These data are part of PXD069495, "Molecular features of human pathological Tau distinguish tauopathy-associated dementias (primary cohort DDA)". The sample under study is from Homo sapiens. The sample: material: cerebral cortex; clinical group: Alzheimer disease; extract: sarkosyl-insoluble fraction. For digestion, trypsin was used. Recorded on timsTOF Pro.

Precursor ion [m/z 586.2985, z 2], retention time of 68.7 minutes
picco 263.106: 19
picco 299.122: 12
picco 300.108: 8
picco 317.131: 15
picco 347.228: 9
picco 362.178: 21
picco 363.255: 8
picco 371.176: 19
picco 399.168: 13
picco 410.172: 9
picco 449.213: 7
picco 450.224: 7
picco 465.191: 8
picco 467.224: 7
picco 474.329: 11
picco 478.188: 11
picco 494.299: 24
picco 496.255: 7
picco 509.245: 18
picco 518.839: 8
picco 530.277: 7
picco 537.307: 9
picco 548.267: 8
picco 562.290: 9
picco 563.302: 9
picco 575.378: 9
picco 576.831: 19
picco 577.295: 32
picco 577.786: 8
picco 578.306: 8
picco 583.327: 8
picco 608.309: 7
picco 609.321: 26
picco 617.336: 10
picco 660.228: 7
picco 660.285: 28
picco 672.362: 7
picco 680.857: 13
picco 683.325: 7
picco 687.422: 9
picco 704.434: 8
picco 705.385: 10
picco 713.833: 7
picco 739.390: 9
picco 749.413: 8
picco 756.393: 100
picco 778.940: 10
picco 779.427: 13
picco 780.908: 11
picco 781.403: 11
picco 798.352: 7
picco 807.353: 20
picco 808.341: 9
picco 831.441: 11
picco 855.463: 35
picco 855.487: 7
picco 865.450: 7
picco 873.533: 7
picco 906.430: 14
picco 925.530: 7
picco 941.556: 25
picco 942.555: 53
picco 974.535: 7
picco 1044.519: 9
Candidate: QGMVFDFVTK (firm, 99%)
PTMs: none | Molecular formula: C54H82N12O15S | Precursor error: +6.9 ppm | Share of listed intensity explained: 40% | Protein match: Sodium channel protein type 2 subunit alpha (SCN2A, Q99250) | Observed mass: 1170.582 Da
Annotation: b(3)-H2O+ 299.122, b(3)+ 317.131, y(3)+ 347.228, b(4)-NH3+ 399.168, internal FDF 410.172, y(4)+ 494.299, precursor-H2O++ 577.295, precursor-NH3++ 577.786, y(5)+ 609.321, b(6)-H2O+ 660.285, y(6)+ 756.393, b(7)-H2O+ 807.353, b(7)-NH3+ 808.341, y(7)+ 855.463, b(8)-H2O+ 906.430